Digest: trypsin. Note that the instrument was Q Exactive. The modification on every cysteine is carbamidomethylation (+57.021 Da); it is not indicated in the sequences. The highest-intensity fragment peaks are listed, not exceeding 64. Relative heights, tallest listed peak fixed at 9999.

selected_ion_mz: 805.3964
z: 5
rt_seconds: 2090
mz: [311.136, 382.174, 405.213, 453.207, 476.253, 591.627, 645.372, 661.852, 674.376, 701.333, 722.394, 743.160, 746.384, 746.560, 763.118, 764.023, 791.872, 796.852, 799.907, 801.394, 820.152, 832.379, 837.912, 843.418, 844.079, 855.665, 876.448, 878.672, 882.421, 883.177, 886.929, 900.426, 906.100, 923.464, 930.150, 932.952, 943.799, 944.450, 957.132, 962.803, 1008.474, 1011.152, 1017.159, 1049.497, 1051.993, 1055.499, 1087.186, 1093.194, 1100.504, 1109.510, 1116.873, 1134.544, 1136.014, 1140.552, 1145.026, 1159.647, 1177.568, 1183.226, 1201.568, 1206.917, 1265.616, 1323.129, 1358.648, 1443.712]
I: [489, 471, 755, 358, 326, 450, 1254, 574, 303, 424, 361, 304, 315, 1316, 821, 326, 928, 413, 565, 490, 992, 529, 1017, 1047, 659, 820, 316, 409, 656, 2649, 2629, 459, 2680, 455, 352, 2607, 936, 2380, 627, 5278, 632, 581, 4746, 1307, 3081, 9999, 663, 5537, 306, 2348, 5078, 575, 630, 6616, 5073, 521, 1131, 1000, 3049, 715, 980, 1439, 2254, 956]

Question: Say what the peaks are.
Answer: 405.213 b3, 476.253 b4, 591.627 y15^3, 645.372 y6, 661.852 y11^2, 746.384 b7, 799.907 y13^2, 843.418 y14^2, 844.079 y22^3, 882.421 y23^3, 886.929 y15^2, 906.100 y24^3, 923.464 y8, 943.799 b26^3, 944.450 y16^2, 962.803 y26^3, 1008.474 y17^2, 1017.159 y27^3, 1051.993 y18^2, 1055.499 y28^3, 1093.194 y29^3, 1100.504 y19-H2O^2, 1109.510 y19^2, 1116.873 y30^3, 1136.014 y20-H2O^2, 1140.552 y31^3, 1145.026 y20^2, 1201.568 y21^2, 1206.917 y33^3, 1265.616 y22^2, 1323.129 y23^2, 1358.648 y24^2, 1443.712 y26^2

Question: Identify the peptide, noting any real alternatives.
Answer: YLQAQAAIDYGIADKIADSQDSSFEKRDYDGTLAQR (confidence 99%)

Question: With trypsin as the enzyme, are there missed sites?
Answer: Cleavage did not occur after K15, K26 and R27; the total is 3.

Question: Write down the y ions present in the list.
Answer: y6, y8, y11, y13, y14, y15, y16, y17, y18, y19, y20, y21, y22, y23, y24, y26, y27, y28, y29, y30, y31 and y33.

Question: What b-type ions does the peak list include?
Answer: b3, b4, b7 and b26.

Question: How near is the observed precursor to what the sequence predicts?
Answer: The m/z should be 805.3931 in theory, so the error is +4.0 ppm.